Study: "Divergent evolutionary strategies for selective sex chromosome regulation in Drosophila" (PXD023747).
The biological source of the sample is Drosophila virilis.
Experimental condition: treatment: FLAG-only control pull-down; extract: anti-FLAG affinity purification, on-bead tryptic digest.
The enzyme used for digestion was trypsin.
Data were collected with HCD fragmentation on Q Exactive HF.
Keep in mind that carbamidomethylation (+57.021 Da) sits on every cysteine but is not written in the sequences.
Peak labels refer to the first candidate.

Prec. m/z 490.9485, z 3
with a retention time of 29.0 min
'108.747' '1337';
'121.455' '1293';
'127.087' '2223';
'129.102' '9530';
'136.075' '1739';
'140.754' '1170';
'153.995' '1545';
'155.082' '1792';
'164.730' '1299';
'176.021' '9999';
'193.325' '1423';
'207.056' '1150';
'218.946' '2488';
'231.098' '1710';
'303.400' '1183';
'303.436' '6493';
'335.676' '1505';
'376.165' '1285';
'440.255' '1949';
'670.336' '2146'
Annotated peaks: y2 = 231.098, y6 = 670.336, y6++ = 335.676, imm Y = 136.075
Possible peptides: {"KGPVYKKPVDKPD": 0.60, "another sequence or form": 0.40}
Observed mass: 1469.824 Da